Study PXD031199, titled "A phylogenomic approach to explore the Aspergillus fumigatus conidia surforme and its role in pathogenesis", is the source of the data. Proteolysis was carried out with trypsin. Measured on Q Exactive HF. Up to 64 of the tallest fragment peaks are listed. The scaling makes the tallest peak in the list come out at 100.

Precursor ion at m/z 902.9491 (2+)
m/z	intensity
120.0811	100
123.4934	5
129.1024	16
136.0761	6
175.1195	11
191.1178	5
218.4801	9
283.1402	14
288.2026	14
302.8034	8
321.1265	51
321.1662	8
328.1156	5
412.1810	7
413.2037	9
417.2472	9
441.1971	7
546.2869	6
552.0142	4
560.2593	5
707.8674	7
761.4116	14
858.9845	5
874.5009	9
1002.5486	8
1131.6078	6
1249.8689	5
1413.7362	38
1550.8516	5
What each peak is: 175.1195: y1 +R; 288.2026: y2 +I; 417.2472: y3 +E; 546.2869: y4 +E; 761.4116: y6 +SK; 874.5009: y7 +L; 1002.5486: y8 +Q; 1131.6078: y9 +E; 1413.7362: y12 +PGQ; 321.1265: b2 +[Acetyl]-MF; 283.1402: int. PGQ; 412.1810: int. PGQE; 120.0811: imm(F)
Suggested sequence: [Acetyl]-MFAPGQEQLSKEEIR
Chance of being right: 0.50
Also possible: [Acetyl]-MFAPGQEQLSKEELR - 0.50
I/L variants: identical fragment masses.
Observed mass: 1803.884 Da